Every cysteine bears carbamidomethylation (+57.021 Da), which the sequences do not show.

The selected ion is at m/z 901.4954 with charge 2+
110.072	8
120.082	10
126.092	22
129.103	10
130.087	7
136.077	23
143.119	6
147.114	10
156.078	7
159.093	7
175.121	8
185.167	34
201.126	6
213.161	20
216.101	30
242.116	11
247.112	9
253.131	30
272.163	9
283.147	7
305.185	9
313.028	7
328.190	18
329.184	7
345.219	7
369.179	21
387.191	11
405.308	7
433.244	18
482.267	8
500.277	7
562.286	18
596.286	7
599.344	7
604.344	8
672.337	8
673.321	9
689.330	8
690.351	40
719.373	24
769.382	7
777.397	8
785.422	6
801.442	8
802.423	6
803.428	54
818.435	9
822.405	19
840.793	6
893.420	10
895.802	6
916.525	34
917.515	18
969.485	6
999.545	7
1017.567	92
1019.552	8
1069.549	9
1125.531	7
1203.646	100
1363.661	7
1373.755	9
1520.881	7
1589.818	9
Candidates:
1. VLDTK[Acetyl]WTLLQEQGTK, probability 0.99
Modifications: acetylation on K5; Intensity explained: 62%; Observed mass: 1800.976 Da; Residues whose order the peaks leave open: V1-L2, G13-T14
Fragment annotation: 126.09 -> immonium K(ac)-17, 129.10 -> y1-18, 130.09 -> y1-17, 143.12 -> immonium K(ac), 147.11 -> y1, 159.09 -> immonium W, 185.17 -> a2, 213.16 -> b2, 272.16 -> int. TK[Acetyl], 305.19 -> y3, 328.19 -> b3, 369.18 -> int. DTK[Acetyl]-18, 387.19 -> int. DTK[Acetyl], 433.24 -> y4, 500.28 -> b8(2+), 562.29 -> y5, 599.34 -> b5, 672.34 -> y6-18, 673.32 -> y6-17, 690.35 -> y6, 785.42 -> b6, 803.43 -> y7, 916.53 -> y8, 999.55 -> b8, 1017.57 -> y9, 1203.65 -> y10, 1373.76 -> y11, 1589.82 -> y13

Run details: Sample origin: Homo sapiens. Proteins were proteolysed with trypsin. Fragment ions were generated by HCD.